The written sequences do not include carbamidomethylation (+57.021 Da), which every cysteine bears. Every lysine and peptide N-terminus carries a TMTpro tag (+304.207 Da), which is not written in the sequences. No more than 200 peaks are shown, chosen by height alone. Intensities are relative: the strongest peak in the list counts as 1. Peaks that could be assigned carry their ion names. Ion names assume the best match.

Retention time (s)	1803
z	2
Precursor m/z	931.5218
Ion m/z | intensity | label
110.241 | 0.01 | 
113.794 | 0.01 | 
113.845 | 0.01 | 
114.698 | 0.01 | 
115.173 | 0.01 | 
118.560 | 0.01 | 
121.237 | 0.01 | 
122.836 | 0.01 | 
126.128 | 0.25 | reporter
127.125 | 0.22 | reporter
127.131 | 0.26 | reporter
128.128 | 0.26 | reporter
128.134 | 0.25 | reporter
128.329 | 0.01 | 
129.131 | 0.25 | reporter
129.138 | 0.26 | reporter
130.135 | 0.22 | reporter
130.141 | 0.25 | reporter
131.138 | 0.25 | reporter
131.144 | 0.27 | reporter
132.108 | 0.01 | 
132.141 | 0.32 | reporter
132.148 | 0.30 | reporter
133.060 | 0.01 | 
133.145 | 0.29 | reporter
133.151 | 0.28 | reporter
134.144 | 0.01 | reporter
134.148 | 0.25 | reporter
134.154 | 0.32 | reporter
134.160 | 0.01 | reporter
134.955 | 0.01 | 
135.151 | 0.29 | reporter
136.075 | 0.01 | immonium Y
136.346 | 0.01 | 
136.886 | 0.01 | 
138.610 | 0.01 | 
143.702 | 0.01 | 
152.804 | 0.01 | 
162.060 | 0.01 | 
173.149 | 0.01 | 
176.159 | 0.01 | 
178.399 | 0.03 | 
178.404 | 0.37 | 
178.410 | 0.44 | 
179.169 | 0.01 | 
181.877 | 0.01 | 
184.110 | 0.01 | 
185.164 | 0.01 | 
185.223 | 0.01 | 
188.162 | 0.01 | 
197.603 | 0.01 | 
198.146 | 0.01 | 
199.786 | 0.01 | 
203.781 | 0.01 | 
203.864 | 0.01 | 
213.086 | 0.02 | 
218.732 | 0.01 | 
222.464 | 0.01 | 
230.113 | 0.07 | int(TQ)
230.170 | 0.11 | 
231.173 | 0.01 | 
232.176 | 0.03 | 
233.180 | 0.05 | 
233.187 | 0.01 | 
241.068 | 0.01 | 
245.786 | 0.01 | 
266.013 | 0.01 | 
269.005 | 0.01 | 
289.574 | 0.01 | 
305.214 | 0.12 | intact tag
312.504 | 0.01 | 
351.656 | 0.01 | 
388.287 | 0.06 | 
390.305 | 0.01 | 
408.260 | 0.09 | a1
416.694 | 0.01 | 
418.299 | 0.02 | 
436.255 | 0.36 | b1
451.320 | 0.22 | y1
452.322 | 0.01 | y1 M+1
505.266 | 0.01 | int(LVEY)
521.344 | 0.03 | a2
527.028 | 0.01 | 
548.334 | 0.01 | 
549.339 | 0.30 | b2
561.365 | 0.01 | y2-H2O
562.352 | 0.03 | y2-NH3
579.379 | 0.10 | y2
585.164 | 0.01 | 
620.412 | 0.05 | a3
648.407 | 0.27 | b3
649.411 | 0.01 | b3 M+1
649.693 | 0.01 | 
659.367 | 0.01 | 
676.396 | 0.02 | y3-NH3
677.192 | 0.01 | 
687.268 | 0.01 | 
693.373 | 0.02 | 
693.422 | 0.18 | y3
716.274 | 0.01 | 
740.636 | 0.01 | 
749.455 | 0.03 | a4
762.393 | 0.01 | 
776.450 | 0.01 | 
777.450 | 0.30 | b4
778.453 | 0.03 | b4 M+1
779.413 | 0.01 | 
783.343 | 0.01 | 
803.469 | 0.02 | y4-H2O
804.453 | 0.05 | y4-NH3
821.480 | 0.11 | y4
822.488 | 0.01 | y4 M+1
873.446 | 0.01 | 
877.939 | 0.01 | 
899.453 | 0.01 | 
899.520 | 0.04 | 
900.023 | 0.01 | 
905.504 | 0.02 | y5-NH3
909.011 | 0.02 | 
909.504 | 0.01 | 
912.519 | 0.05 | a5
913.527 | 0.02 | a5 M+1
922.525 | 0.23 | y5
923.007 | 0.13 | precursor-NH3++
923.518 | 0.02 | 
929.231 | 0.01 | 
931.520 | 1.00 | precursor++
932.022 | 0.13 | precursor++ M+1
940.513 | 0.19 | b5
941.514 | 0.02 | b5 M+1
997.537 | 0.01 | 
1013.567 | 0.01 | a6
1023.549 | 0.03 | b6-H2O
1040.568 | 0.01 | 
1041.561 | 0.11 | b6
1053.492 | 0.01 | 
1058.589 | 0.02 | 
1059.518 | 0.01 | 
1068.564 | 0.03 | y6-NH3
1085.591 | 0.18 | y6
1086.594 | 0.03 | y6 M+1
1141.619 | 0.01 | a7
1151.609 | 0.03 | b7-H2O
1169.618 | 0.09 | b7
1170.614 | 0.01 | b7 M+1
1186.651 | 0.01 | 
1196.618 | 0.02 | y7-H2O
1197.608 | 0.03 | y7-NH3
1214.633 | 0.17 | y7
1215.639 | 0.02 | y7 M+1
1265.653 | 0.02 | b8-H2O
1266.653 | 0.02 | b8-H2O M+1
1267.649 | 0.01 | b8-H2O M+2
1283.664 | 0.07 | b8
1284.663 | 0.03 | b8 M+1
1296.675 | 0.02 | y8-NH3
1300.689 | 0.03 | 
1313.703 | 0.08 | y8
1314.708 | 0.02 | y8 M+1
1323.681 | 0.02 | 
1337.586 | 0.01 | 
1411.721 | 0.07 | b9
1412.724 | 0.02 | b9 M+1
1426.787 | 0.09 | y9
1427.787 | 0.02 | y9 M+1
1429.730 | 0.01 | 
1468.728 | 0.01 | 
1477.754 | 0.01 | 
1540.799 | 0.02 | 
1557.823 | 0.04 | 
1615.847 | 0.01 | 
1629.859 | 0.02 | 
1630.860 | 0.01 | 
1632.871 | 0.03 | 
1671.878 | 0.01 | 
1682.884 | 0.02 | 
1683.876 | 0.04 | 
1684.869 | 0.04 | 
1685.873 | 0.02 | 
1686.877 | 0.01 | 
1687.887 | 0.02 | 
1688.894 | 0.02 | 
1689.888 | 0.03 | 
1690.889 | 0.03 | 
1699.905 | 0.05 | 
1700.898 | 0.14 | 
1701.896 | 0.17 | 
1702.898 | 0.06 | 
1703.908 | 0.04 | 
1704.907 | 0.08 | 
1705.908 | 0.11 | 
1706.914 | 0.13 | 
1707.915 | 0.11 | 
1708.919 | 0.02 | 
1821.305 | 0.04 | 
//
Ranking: {"MLVEYTQNQK": "99%"}
Mass error: +1.4 ppm
Intensity explained: 76%
Cleavages seen: 9 of 9
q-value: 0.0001
Order not fixed by the main ion series: none

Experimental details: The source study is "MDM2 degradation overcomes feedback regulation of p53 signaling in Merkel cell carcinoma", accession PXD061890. Organism: Homo sapiens. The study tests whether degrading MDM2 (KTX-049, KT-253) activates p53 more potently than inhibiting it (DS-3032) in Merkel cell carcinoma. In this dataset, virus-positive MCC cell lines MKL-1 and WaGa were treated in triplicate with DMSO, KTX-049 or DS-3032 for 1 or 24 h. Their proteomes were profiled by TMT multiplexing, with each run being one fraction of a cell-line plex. For digestion, trypsin was used. Data were collected with HCD fragmentation on Orbitrap Fusion Lumos.